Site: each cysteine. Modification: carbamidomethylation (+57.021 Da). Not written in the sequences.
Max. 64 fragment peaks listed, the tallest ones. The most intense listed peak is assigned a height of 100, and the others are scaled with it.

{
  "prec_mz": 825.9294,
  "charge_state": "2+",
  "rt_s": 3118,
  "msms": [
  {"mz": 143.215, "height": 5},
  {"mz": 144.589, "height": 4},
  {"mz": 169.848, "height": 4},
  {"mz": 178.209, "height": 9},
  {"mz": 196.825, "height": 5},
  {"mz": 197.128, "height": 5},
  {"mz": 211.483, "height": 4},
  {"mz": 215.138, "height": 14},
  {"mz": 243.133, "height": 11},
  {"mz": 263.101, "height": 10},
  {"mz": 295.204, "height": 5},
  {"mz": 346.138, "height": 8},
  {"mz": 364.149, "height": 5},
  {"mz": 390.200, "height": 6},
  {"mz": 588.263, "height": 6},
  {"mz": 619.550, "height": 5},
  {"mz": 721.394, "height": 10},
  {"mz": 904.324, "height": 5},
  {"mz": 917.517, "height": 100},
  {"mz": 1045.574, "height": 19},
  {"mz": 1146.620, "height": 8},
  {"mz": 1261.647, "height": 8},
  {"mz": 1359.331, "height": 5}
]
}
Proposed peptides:
- ELFDTQPVFAQTVR [0.90]
Modified residues: none; Molecular formula: C75H115N19O23; Share of listed intensity explained: 81%; Species: Mycolicibacterium smegmatis; Observed mass: 1649.844 Da; Stretches of unproven order: E1-L2, P7-V8, F9-R14
What each peak is:
  197.128 internal PV
  215.138 a2
  243.133 b2
  263.101 internal FD
  346.138 internal FDT-H2O
  364.149 internal FDT
  390.200 b3
  588.263 b5-H2O
  721.394 y6
  917.517 y8
  1045.574 y9
  1146.620 y10
  1261.647 y11

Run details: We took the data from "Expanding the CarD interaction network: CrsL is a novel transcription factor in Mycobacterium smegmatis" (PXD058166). The analysed material came from Mycolicibacterium smegmatis. Recorded for this sample: material: cells; genotype: wild type (untagged); time: stationary phase (24 h); medium: Middlebrook 7H9 with 0.2% glycerol and 0.05% Tween 80; extract: anti-FLAG immunoprecipitation eluate. The enzyme used for digestion was trypsin. Instrument and fragmentation method: Orbitrap Fusion Lumos, HCD.